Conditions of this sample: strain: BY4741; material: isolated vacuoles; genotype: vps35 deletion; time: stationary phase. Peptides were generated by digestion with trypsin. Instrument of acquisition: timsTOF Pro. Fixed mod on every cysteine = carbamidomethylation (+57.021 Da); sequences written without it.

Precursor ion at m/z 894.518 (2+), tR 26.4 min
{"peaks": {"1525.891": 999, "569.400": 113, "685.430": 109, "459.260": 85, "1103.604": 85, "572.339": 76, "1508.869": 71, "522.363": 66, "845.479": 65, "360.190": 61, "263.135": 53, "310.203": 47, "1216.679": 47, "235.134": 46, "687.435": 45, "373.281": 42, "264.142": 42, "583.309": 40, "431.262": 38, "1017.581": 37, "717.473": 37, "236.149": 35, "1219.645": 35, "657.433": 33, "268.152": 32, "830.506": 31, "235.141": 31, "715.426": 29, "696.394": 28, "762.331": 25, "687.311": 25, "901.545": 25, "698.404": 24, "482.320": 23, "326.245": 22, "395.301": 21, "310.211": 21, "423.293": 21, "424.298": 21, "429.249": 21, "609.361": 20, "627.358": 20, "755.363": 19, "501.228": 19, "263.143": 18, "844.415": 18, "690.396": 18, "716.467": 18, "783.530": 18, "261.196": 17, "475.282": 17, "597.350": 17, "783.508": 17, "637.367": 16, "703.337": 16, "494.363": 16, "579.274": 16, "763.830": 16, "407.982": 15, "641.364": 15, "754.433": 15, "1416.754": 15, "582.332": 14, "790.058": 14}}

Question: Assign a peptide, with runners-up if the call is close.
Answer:
- VYPVLLSDANFPVLLK - 0.99

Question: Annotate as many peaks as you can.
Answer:
- y3, 373.281
- y5, 569.400
- y6, 716.467
- y7, 830.506
- y8, 901.545
- y10, 1103.604
- y11, 1216.679
- y14, 1525.891
- b2, 263.143
- b3, 360.190
- b4, 459.260
- b5, 572.339
- b6, 685.430
- b11, 1219.645
- y14-NH3, 1508.869
- y14-H2O++, 754.433
- a2, 235.141
- a4, 431.262
- a6, 657.433
- internal PVL, 310.211
- internal VLL, 326.245
- internal PVLL, 423.293

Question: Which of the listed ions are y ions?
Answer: y3, y5, y6, y7, y8, y10, y11 and y14.

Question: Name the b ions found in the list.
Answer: b2, b3, b4, b5, b6 and b11.

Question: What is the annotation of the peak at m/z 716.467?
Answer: m/z 716.467 corresponds to y6, i.e. the last 6 residues (FPVLLK), charge 1+.

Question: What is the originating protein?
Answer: Protein kinase-like protein SCY1 (SCY1, P53009), residues 414 to 429.